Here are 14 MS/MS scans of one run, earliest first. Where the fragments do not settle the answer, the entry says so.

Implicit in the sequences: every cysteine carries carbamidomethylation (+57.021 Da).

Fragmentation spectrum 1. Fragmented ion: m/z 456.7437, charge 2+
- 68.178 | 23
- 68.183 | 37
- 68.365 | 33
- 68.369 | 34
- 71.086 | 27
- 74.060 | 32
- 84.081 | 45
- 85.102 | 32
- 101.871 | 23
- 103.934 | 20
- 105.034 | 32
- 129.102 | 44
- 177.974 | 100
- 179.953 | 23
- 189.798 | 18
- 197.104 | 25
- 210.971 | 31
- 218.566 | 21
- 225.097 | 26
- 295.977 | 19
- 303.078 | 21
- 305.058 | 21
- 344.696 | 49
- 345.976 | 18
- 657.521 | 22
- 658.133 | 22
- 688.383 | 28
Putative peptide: not identified

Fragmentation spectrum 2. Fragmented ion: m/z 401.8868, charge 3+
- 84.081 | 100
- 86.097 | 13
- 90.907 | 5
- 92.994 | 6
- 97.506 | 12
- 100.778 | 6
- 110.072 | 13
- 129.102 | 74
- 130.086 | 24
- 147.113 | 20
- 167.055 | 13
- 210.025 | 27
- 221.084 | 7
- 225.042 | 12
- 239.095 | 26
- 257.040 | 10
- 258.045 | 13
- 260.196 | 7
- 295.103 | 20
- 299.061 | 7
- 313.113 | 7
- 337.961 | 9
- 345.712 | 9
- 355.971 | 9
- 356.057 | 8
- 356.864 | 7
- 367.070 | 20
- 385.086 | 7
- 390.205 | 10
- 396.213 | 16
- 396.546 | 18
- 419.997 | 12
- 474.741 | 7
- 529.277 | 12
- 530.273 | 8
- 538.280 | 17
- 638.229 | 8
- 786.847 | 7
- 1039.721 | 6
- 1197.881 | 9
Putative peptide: not identified

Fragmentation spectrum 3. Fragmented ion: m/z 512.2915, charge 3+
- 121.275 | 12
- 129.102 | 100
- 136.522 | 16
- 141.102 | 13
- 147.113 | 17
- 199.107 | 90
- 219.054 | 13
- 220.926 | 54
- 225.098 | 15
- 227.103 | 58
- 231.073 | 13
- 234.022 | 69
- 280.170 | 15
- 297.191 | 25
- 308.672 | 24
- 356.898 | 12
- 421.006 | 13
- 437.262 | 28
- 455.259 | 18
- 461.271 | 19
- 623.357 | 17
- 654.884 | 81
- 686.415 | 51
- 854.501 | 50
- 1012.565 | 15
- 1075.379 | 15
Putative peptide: PEPAKSAPAPKK[+42.0106]GSK
Estimated confidence: moderate, 80%
Runners-up: PEPAKSAPAPK[+42.0106]KGSK (very weak, 5%)
Same sequence; the site is what is uncertain.
Assignments under the best match:
- 121.275 | 12 <?>
- 129.102 | 100 <y1-H2O+>
- 136.522 | 16 <?>
- 141.102 | 13 <?>
- 147.113 | 17 <y1+>
- 199.107 | 90 <a2+>
- 219.054 | 13 <?>
- 220.926 | 54 <?>
- 225.098 | 15 <?>
- 227.103 | 58 <b2+>
- 231.073 | 13 <?>
- 234.022 | 69 <?>
- 280.170 | 15 <?>
- 297.191 | 25 <int. PAK>
- 308.672 | 24 <?>
- 356.898 | 12 <?>
- 421.006 | 13 <?>
- 437.262 | 28 <?>
- 455.259 | 18 <int. PAKSA>
- 461.271 | 19 <y4+>
- 623.357 | 17 <?>
- 654.884 | 81 <y13++>
- 686.415 | 51 <y6+>
- 854.501 | 50 <y8+>
- 1012.565 | 15 <y10+>
- 1075.379 | 15 <?>

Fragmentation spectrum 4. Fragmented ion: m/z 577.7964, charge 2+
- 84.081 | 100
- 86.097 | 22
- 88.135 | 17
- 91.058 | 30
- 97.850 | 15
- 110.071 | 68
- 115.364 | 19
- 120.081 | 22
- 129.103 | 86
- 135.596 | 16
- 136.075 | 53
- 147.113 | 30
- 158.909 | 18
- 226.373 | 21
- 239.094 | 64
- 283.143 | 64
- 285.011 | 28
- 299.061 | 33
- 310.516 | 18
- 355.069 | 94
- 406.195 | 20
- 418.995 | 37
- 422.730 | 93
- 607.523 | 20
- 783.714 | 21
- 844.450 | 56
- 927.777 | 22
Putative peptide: unidentified

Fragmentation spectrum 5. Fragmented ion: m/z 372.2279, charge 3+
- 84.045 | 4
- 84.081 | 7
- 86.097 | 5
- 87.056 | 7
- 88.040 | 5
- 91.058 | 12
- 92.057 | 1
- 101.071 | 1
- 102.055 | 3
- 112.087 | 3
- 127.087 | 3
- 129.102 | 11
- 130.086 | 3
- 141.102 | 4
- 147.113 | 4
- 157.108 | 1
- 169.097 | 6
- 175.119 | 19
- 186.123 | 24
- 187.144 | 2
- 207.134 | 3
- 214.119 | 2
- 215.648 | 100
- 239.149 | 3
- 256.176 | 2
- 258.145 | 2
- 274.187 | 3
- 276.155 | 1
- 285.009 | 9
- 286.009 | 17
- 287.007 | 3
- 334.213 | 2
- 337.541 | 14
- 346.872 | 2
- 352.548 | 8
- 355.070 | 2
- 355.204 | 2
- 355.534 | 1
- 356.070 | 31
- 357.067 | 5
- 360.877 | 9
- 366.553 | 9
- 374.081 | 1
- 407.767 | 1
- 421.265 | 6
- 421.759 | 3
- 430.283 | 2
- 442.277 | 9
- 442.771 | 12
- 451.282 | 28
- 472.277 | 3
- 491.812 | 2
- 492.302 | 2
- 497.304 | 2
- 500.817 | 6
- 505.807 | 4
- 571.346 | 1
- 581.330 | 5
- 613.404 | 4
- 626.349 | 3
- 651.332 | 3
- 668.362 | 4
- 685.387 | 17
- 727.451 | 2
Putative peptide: not identified

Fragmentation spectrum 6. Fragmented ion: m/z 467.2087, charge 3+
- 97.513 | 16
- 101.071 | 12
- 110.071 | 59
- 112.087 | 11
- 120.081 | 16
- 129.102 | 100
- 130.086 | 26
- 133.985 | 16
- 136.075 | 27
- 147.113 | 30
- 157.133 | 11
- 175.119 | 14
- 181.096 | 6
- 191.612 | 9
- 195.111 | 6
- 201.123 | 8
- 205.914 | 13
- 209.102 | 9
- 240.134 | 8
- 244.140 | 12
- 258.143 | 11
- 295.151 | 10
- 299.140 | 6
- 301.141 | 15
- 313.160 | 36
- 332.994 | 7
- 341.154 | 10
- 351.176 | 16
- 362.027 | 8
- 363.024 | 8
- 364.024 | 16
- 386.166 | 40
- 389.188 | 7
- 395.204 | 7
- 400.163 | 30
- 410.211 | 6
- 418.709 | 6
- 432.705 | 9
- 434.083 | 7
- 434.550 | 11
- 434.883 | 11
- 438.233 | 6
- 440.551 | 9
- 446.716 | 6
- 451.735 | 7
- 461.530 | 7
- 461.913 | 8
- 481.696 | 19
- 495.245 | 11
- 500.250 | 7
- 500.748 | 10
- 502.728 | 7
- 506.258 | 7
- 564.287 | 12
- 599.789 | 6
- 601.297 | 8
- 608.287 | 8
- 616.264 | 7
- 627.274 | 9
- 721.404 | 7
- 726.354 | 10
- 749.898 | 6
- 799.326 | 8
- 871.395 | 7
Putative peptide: unknown

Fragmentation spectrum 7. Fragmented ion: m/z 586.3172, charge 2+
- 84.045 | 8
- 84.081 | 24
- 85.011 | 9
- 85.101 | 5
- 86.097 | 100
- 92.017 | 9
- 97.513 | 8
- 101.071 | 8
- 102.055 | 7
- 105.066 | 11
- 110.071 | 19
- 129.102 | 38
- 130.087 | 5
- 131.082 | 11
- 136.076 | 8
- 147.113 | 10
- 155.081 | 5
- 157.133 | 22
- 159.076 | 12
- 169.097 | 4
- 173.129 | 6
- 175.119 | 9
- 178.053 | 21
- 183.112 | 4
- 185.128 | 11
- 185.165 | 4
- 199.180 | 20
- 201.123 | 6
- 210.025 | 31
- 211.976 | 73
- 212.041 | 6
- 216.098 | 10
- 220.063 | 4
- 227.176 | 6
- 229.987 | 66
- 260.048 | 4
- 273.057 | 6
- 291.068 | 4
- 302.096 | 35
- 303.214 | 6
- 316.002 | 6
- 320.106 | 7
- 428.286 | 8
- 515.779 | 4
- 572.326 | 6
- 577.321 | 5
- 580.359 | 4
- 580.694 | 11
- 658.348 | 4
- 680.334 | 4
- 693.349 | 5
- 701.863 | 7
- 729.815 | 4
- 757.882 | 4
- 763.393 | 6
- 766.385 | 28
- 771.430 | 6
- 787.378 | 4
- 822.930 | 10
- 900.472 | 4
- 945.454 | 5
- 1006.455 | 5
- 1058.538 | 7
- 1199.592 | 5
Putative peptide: unidentified

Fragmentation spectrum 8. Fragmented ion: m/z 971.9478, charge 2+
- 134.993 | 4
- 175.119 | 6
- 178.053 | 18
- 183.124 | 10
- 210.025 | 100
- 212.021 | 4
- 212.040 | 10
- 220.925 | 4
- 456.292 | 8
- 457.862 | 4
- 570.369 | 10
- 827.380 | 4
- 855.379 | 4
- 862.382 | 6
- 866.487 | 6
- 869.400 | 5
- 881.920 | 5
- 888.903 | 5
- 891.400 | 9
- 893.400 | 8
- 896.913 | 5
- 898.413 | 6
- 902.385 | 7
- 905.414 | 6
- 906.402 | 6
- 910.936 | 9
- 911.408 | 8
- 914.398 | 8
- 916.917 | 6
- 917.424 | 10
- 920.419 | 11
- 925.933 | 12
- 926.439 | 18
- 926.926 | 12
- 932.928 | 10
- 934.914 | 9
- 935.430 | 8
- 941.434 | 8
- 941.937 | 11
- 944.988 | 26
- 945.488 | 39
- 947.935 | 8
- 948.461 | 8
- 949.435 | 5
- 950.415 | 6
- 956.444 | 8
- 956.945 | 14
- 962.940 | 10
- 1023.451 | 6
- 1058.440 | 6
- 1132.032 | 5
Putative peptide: unknown

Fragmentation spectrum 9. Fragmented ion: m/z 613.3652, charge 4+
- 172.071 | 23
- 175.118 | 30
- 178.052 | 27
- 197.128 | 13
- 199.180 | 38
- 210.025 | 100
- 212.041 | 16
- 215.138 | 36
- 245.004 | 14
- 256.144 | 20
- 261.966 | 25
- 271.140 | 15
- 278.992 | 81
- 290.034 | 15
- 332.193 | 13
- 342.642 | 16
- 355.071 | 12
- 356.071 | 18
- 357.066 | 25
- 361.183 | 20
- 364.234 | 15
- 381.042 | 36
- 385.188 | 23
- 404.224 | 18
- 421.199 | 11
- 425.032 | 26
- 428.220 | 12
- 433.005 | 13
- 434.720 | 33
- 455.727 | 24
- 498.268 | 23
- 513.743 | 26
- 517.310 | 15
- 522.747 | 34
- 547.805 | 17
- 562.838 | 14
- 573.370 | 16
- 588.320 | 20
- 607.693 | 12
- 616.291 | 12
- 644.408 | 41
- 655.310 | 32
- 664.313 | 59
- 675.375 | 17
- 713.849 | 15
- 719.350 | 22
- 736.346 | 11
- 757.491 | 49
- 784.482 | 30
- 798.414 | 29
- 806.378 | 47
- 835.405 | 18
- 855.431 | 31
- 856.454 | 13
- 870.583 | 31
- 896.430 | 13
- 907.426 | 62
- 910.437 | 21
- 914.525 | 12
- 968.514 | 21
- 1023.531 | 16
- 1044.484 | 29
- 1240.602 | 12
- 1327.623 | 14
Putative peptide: unidentified

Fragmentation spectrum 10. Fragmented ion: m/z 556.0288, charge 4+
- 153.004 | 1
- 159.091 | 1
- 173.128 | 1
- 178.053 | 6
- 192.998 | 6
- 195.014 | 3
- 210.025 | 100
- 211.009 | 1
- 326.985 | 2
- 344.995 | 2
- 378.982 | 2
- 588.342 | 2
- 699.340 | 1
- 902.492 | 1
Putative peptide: not identified

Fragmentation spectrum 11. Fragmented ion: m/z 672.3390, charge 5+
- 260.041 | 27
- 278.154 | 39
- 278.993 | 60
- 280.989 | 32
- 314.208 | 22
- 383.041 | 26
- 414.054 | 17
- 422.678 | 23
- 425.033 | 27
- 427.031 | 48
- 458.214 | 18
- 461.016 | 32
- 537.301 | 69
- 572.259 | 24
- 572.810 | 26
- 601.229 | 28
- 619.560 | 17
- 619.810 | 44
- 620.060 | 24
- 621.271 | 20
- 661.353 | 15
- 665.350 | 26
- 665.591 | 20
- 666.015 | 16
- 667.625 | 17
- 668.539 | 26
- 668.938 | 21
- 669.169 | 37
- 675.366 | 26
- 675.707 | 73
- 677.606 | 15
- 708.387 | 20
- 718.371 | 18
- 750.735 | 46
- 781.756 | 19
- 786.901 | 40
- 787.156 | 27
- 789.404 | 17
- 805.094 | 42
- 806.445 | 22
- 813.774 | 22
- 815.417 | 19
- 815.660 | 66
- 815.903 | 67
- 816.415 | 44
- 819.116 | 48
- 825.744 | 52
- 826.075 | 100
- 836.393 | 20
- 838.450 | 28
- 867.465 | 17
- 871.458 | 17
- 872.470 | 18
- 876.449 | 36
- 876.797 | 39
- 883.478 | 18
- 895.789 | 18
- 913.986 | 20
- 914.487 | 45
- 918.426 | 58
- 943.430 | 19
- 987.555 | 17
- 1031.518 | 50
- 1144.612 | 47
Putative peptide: unassigned

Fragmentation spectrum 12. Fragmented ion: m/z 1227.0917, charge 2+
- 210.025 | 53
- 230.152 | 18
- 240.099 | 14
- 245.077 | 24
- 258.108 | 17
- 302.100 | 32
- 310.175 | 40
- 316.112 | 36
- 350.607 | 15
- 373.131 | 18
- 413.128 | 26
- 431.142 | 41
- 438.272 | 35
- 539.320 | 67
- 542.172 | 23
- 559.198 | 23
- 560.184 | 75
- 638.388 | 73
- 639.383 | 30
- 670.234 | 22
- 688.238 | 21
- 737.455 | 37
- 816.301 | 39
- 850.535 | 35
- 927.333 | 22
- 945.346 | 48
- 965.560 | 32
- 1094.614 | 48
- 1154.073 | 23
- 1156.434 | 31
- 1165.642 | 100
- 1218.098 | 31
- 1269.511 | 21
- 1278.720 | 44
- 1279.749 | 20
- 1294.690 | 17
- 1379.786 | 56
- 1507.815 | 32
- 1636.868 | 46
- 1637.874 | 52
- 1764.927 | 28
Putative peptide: unknown

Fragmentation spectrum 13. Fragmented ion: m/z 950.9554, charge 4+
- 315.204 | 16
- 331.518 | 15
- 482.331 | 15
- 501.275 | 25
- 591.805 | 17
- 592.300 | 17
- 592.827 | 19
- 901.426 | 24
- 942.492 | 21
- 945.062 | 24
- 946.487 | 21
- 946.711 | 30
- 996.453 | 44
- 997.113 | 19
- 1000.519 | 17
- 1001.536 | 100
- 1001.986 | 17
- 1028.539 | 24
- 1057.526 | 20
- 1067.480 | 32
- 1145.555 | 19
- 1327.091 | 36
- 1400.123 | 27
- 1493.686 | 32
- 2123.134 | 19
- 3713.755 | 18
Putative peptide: none found

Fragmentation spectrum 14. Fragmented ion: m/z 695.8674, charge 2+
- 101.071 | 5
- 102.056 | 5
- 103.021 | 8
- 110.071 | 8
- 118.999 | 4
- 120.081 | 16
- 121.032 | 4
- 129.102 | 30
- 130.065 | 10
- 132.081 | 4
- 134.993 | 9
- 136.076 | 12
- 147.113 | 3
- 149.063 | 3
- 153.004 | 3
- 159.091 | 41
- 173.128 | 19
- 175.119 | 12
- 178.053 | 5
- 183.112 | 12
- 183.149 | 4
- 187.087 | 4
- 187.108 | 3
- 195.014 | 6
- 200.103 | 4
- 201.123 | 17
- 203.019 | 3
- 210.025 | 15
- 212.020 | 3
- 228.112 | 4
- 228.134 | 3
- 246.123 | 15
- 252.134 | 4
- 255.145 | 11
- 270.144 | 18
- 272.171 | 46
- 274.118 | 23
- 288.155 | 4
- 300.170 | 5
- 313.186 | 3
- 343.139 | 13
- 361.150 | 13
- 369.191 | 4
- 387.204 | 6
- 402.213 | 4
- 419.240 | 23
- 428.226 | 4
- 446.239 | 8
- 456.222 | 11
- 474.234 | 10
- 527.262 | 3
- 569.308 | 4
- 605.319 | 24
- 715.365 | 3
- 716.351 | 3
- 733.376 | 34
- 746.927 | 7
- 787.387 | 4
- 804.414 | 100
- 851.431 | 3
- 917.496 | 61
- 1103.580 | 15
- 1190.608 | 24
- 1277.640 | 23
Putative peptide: unassigned

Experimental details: Species listed for the study: Homo sapiens and Mus musculus. Enzymatic digestion was performed using trypsin. Tandem mass spectra were obtained on Q Exactive.